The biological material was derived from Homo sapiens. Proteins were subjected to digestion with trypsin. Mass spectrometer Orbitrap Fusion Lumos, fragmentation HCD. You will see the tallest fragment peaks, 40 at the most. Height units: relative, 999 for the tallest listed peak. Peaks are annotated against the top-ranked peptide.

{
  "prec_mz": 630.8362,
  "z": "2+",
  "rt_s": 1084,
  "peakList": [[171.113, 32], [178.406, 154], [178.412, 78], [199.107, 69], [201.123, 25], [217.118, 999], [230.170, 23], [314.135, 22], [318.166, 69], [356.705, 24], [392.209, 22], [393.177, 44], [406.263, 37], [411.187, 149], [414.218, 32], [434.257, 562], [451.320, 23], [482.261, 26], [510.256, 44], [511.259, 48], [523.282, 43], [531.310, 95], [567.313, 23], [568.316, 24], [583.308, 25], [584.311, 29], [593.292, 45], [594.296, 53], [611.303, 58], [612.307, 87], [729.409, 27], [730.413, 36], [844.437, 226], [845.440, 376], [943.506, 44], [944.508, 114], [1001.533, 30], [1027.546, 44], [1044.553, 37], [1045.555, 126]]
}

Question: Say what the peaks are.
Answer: {"y2": 217.118, "y3": 318.166, "b1": 434.257, "b2": 531.310, "b4": 729.409, "b5": 844.437, "b6": 943.506, "b7": 1044.553, "y2-18": 199.107, "a1": 406.263, "int(VT)": 201.123, "int(PTD)": 314.135, "int(PPTD)": 411.187, "int(PPTDV)": 510.256, "int(PPTDVT)": 611.303}

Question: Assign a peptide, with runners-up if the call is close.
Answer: [TMTpro]-EPPTDVTPT
Posterior probability: 0.99

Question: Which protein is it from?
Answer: GMP synthase [glutamine-hydrolyzing] (GMPS, P49915), residues 570 to 578.